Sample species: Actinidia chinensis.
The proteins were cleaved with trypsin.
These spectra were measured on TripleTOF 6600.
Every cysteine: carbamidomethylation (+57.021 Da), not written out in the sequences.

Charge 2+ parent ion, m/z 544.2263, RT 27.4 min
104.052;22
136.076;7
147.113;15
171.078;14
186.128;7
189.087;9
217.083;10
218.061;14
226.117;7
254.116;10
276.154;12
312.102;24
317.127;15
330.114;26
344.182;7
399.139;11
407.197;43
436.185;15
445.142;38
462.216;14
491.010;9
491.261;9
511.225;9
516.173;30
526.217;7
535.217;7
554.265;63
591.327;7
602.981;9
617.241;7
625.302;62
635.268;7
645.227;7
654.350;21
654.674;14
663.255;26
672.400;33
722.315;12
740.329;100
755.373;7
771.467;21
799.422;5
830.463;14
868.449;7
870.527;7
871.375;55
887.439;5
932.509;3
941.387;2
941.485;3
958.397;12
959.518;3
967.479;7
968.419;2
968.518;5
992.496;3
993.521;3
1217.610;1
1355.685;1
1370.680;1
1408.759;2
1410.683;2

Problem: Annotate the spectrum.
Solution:
y1	147.11
y2	276.15
y3	407.20
y4	554.27
y5	625.30
y6	740.33
y7	871.38
y7^2	436.19
y8	958.40
b2	217.08
y6-H2O	722.32
y8-NH3	941.39
b3-H2O	330.11
b4-H2O	445.14
b5-H2O	516.17
b6-H2O	663.26
a2	189.09
prec-H2O^2	535.22
imm(M)	104.05

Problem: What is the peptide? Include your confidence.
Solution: ESMDAFMEK
Estimated confidence: secure

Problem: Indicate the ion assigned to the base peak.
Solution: At m/z 740.329: y6, corresponding to the last 6 residues (DAFMEK), charge 1+.

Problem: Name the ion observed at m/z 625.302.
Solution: m/z 625.302, ion y5, the last 5 residues (AFMEK), charge 1+.

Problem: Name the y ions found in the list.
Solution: y1, y2, y3, y4, y5, y6, y7 and y8.